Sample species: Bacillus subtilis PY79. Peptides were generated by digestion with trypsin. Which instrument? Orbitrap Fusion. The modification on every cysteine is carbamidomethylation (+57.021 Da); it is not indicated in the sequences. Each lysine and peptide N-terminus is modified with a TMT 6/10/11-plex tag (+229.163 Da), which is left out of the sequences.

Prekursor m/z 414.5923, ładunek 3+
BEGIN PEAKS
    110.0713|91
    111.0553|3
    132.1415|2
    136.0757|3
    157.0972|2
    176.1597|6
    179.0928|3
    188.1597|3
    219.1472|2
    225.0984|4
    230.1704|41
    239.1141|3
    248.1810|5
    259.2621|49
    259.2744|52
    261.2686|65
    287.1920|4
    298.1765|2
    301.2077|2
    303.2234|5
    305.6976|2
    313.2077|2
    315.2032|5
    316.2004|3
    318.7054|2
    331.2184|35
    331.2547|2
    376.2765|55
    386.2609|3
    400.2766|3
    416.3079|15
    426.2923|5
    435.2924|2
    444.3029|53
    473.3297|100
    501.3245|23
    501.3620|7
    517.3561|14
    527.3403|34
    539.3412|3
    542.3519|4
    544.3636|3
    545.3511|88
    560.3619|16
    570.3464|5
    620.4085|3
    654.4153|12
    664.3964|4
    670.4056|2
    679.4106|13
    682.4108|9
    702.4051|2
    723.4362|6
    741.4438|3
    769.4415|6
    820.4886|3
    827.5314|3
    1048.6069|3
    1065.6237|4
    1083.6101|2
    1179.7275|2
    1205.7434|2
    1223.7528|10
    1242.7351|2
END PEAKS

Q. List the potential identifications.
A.
1. TITHSPK (0.99)

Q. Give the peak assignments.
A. {"376.2765": "y1", "473.3297": "y2", "560.3619": "y3", "331.2184": "b1", "444.3029": "b2", "545.3511": "b3", "682.4108": "b4", "769.4415": "b5", "542.3519": "y3-H2O", "679.4106": "y4-H2O", "426.2923": "b2-H2O", "527.3403": "b3-H2O", "664.3964": "b4-H2O", "303.2234": "a1", "416.3079": "a2", "517.3561": "a3", "654.4153": "a4", "741.4438": "a5", "225.0984": "internal HS", "239.1141": "internal TH", "110.0713": "imm(H)", "230.1704": "cleaved tag"}

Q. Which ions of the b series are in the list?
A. b1, b2, b3, b4 and b5.